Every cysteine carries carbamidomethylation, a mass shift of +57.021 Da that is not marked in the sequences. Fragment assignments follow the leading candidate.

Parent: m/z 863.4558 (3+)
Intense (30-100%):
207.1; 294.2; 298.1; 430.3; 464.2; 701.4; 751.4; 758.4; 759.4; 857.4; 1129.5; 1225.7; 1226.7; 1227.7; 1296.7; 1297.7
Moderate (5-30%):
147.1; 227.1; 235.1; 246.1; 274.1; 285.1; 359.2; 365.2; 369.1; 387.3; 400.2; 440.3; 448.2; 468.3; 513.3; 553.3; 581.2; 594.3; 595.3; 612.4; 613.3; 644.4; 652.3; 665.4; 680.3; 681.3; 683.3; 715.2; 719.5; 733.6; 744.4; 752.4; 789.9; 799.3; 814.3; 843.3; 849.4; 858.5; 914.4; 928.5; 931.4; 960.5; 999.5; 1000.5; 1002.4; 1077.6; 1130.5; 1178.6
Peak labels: y1+ +K at 147.1 | y2+ +V at 246.1 | y3+ +L at 359.2 | y4+ +A at 430.3 | y6+ +TI at 644.4 | y7+ +G at 701.4 | y8+ +G at 758.4 | y10+ +AV at 928.5 | y13+ +PEA at 1225.7 | y14+ +A at 1296.7 | y20++ at 960.5 | b2+ +FS at 235.1 | b3-H2O+ at 274.1 | b6-H2O+ at 595.3 | b7-H2O+ at 652.3 | a2+ at 207.1 | b10+ or y11+ at 999.5 | y8+ isotope at 759.4 | y13+ isotope at 1226.7 | y14+ isotope at 1297.7
Call: FSGGTYGMVVGHVAPEAAVGGTIALVK - 99%
Chemical formula: C117H186N30O34S | Precursor mass error: -0.5 ppm | Explained intensity: 43% | Protein match: Dihydroxy-acid dehydratase (ilvD, Q11AD1) | Residues: 472-498 | Protein's organism: Trichodesmium erythraeum

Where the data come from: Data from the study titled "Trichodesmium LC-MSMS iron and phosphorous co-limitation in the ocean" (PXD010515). The sample is from Trichodesmium erythraeum IMS101. Conditions of this sample: strain: IMS101. The enzyme used for digestion was trypsin. Instrument | Orbitrap Fusion. Fragment m/z values are accurate only to about 0.5.